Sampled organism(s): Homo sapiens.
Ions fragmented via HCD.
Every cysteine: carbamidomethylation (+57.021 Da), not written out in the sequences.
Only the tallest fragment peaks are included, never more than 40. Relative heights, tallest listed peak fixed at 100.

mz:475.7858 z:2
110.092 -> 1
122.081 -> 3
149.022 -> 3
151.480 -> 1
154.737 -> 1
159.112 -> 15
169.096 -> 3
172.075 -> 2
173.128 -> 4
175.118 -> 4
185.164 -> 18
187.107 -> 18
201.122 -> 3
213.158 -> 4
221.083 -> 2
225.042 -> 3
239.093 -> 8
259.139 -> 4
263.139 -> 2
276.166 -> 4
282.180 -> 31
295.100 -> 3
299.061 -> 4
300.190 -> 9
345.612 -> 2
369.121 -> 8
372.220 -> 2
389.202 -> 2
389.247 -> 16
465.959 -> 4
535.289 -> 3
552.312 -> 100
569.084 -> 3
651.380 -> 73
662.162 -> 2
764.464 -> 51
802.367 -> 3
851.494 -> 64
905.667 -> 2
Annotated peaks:
175.12: y1
276.17: y2
389.25: y3
552.31: y4
651.38: y5
764.46: y6
851.49: y7
187.11: b2
300.19: b3
259.14: y2-NH3
372.22: y3-NH3
535.29: y4-NH3
169.10: b2-H2O
282.18: b3-H2O
159.11: a2
173.13: internal-SL-CO
185.16: internal-LV-CO
201.12: internal-SL
213.16: internal-LV
263.14: internal-VY
Shortlist:
* VSLVYLTR	99%
Elemental formula: C44H75N11O12
Theoretical neutral mass: 949.5597 Da
Neutral mass: 949.557 Da
Stretches of unproven order: none